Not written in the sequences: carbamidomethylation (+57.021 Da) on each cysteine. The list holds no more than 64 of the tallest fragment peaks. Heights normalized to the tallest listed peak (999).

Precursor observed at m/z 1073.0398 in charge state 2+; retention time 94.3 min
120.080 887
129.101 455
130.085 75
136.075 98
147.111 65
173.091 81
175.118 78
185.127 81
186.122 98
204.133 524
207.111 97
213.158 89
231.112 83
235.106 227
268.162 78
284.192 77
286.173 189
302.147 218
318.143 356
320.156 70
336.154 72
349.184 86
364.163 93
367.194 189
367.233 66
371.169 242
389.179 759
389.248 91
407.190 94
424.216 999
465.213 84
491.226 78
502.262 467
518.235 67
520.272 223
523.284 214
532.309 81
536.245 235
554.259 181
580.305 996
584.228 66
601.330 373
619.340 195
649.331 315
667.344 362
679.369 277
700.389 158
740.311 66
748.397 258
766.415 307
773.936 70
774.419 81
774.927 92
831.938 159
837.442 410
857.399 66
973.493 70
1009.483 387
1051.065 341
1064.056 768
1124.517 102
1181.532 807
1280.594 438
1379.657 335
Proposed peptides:
  FSFTALVVVGDGDGTVGVGYGK | 0.99
Formula: C98H149N23O31
Calculated mass: 2144.0790 Da
Mass error: -6.5 ppm
Explained intensity: 75%
Bonds covered: 17 of 21
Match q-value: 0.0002
Order not shown by the fragments: F1-S2, F3-T4, G12-D13, G14-T15
Marked peaks: 120.080 -> immonium F, 129.101 -> y(1)-H2O, 130.085 -> y(1)-NH3, 136.075 -> immonium Y, 147.111 -> y(1), 173.091 -> int TA, 185.127 -> int AL, 186.122 -> y(2)-H2O, 204.133 -> y(2), 207.111 -> a(2), 213.158 -> int LV, 235.106 -> b(2), 268.162 -> int TAL-H2O, 286.173 -> int TAL, 302.147 -> int FTA-H2O, 318.143 -> int SFT-H2O, 320.156 -> int FTA, 336.154 -> int SFT, 349.184 -> y(3)-H2O, 364.163 -> b(3)-H2O, 367.194 -> y(3), 407.190 -> y(4)-NH3, 424.216 -> y(4), 465.213 -> b(4)-H2O, 523.284 -> y(5), 536.245 -> b(5)-H2O, 554.259 -> b(5), 580.305 -> y(6), 649.331 -> b(6)-H2O, 667.344 -> b(6), 679.369 -> y(7), 748.397 -> b(7)-H2O, 766.415 -> b(7), 831.938 -> y(18)++, 837.442 -> y(9), 1009.483 -> y(11), 1064.056 -> p-H2O++, 1124.517 -> y(12), 1181.532 -> y(13), 1280.594 -> y(14), 1379.657 -> y(15)

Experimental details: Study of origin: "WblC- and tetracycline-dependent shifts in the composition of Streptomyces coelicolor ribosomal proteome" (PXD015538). Organism: Streptomyces coelicolor A3(2). The study tests whether the antibiotic-responsive transcription factor WblC (WhiB7) changes the protein composition of ribosomes during tetracycline stress in Streptomyces coelicolor. 70S ribosome fractions from untreated wild type, tetracycline-treated wild type and tetracycline-treated ΔwblC cells were compared by label-free quantitative proteomics. Sample conditions: strain: A3(2); material: 70S ribosome fraction; genotype: wild type; treatment: untreated. The peptides result from digestion with trypsin. Spectra were recorded on Q Exactive using HCD fragmentation.